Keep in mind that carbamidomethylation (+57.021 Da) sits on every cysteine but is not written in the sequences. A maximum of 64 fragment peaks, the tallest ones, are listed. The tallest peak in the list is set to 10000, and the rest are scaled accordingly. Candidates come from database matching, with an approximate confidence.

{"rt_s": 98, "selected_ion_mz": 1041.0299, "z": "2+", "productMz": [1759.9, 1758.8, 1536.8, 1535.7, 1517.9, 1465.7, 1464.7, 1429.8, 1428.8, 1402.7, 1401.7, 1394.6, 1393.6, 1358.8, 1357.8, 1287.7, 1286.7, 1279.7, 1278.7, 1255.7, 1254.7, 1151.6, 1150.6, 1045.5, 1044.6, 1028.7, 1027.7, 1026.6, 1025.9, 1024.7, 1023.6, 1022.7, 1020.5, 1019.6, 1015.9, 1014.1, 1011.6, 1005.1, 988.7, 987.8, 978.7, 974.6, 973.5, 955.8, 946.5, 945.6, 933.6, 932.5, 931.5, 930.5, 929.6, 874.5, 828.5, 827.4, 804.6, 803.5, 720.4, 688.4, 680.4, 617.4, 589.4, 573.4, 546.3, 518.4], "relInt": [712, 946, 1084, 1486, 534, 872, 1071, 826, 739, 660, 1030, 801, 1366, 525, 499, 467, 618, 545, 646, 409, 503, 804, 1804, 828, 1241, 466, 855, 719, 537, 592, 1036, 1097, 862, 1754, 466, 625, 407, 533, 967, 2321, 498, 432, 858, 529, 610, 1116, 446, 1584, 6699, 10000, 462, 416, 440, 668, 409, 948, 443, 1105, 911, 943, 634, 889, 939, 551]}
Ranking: no reliable match
Observed mass: 2080.045 Da

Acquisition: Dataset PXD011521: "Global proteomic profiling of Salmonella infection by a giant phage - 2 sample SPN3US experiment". Cleaved with trypsin. The instrument was LTQ Orbitrap Velos. Fragments were measured at unit resolution, so match them within 0.5 m/z.